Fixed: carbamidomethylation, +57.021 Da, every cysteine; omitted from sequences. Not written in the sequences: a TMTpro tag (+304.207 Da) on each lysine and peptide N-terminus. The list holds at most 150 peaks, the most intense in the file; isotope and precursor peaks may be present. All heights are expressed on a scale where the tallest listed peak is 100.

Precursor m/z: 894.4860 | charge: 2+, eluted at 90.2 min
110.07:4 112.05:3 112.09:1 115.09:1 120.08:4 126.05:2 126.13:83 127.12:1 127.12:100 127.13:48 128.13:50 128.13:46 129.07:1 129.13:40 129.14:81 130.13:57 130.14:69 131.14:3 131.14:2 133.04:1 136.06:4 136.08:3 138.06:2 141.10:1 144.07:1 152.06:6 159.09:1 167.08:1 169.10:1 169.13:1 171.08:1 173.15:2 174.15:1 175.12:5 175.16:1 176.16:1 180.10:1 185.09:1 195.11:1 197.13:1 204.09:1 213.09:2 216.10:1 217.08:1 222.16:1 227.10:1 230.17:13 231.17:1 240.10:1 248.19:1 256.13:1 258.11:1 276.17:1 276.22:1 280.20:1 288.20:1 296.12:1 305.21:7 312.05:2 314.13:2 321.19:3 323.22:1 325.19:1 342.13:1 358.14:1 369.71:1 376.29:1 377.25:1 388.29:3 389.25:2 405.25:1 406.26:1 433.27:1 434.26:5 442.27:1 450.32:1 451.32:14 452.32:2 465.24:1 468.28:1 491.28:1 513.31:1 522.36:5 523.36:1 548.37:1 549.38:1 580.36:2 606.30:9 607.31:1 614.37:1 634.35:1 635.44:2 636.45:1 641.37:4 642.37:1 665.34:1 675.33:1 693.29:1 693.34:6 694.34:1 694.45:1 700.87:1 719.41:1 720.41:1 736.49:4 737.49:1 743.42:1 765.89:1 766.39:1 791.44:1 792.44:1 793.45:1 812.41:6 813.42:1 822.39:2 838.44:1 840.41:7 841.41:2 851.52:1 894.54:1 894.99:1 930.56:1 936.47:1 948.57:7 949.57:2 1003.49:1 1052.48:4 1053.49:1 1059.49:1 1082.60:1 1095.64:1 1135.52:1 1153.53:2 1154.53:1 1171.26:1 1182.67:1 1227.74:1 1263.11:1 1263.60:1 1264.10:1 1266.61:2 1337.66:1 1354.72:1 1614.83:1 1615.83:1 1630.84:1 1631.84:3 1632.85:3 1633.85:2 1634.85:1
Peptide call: EGDSFPDTLAK
Confidence: almost certain
Modified residues: only the fixed ones | Calculated monoisotopic mass: 1786.9598 Da | Mass error: -1.3 ppm | Explained intensity: 84% | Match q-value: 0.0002 | Protein's organism: Homo sapiens | Measured neutral mass: 1786.957 Da
Annotation: y1 451.32, y2 522.36, y3 635.44, y4 736.49, y5 851.52, y6 948.57, y7 1095.64, y8 1182.67, y10 1354.72, b1 434.26, b2 491.28, b3 606.30, b4 693.34, b5 840.41, b7 1052.48, b8 1153.53, b9 1266.61, b10 1337.66, y6-H2O 930.56, b4-H2O 675.33, b5-H2O 822.39, b8-H2O 1135.52, a1 406.26, a4 665.34, a5 812.41, int(PDT-H2O) 296.12, int(PDT) 314.13, F immonium 120.08, whole tag 305.21, reporter 126.13, reporter 127.12, reporter 127.13, reporter 128.13, reporter 128.13, reporter 129.13, reporter 129.14, reporter 130.13, reporter 130.14, reporter 131.14, reporter 131.14, y1 M+1 452.32, y2 M+1 523.36, b3 M+1 607.31, y3 M+1 636.45, b4 M+1 694.34, y4 M+1 737.49, a5 M+1 813.42, b5 M+1 841.41, y6 M+1 949.57, b7 M+1 1053.49, b8 M+1 1154.53

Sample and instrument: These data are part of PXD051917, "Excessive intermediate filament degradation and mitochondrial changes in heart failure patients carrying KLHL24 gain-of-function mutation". Sample organism: Homo sapiens. The proteins were cleaved with trypsin. Setup: Orbitrap Exploris 480, HCD.